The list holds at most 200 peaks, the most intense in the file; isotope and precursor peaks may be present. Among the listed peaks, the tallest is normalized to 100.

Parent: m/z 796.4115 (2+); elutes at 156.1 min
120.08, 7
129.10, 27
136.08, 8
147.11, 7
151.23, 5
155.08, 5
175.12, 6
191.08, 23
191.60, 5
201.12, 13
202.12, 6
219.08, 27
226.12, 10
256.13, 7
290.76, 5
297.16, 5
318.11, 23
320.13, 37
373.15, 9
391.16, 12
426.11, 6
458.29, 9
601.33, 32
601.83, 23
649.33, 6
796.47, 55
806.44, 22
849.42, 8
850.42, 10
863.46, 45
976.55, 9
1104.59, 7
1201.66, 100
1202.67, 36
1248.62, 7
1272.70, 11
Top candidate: TAM(+15.99)APGAIGPYSQALK
Assignment confidence: 0.90
Theoretical neutral mass: 1590.8076 Da | Precursor error: +0.5 ppm | Backbone bonds with an ion: 7 of 15 | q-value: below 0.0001 | Stretches of unproven order: T1-M3, G6-A7, P10-L15
Peaks accounted for:
- 147.11: y1 +K
- 806.44: y7
- 863.46: y8 +G
- 976.55: y9 +I
- 1104.59: y11 +GA
- 1201.66: y12 +P
- 601.33: y12^2+
- 1272.70: y13 +A
- 320.13: b3 +TAM(+15.99)
- 391.16: b4 +A
- 129.10: y1-H2O
- 155.08: b2-H2O
- 256.13: b3-CH4SO
- 373.15: b4-H2O
- 191.08: internal AM(+15.99)-CO
- 219.08: internal AM(+15.99)
- 226.12: internal APG
- 136.08: imm. Y
- 601.83: y12^2+ iso1
- 1202.67: y12 iso1

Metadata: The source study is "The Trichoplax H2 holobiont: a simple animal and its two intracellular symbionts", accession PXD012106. The sample was obtained from Trichoplax sp. H2. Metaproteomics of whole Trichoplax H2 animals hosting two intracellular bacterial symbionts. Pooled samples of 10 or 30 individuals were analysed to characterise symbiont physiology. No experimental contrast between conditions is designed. Sample details: material: whole animals. The proteins had been digested by trypsin. The instrument was Q Exactive, and the fragmentation method was HCD.